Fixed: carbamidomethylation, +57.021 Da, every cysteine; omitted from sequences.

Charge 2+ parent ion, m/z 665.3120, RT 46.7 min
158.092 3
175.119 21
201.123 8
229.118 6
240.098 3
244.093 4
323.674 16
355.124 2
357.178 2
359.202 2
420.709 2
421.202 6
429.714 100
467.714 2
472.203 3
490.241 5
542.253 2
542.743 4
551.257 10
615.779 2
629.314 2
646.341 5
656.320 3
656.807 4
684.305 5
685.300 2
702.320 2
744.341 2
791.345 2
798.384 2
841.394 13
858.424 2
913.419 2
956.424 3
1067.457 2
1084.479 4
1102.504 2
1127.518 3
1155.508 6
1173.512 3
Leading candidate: VEQDPDRWER (0.99)
Modifications: none
Chemical formula: C56H84N18O20
Monoisotopic mass: 1328.6109 Da
Intensity explained: 83%
Bond coverage: 7 of 9
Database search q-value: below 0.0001
From protein: Vitamin B12-dependent ribonucleotide reductase (SPO3194, Q5LNK9)
Protein positions: 45-54
Neutral mass: 1328.609 Da
Order not shown by the fragments: P5-D6, W8-E9
Marked peaks: y1-NH3 at 158.092, y1 at 175.119, a2 at 201.123, b2 at 229.118, int QD at 244.093, b3 at 357.178, y6-H2O 2+ at 420.709, y6-NH3 2+ at 421.202, y6 2+ at 429.714, b4 at 472.203, y3 at 490.241, y8-H2O 2+ at 542.253, y8-NH3 2+ at 542.743, y8 2+ at 551.257, y9 2+ at 615.779, y4-NH3 at 629.314, y4 at 646.341, int PDRWE at 684.305, y5-NH3 at 744.341, y6-NH3 at 841.394, y6 at 858.424, y7-NH3 at 956.424, y8-NH3 at 1084.479, a9 at 1127.518, b9 at 1155.508

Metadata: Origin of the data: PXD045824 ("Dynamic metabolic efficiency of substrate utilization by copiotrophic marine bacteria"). Organisms in this study: Alteromonas macleodii and Ruegeria pomeroyi DSS-3. Experimental condition: strain: DSS-3; material: cells; medium: acetate. Proteins were cut into peptides with trypsin. Recorded on Orbitrap Fusion.